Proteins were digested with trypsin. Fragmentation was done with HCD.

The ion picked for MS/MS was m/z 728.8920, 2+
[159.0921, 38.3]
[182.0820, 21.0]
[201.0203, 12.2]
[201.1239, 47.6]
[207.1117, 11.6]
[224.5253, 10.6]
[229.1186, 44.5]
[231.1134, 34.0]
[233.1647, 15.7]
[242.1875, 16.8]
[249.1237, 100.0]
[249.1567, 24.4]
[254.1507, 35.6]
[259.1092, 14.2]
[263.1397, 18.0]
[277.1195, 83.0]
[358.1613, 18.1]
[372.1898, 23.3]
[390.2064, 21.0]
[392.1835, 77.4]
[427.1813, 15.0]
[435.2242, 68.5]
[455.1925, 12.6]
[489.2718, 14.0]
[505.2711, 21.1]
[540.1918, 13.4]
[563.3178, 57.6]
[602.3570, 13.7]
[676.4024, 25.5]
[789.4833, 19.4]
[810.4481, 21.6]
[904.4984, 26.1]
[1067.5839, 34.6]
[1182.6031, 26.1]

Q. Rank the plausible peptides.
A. EFLYDLIKPGVY 0.99

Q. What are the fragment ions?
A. 182.0820 y1, 435.2242 y4, 563.3178 y5, 676.4024 y6, 789.4833 y7, 904.4984 y8, 1067.5839 y9, 277.1195 b2, 390.2064 b3, 263.1397 y2-H2O, 259.1092 b2-H2O, 372.1898 b3-H2O, 249.1237 a2, 201.1239 int(DL-CO), 229.1186 int(DL), 242.1875 int(IK), 254.1507 int(PGV), 392.1835 int(LYD)

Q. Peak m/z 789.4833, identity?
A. That's y7 at m/z 789.4833, in other words the last 7 residues (LIKPGVY), charge 1+.

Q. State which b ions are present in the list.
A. b2 and b3.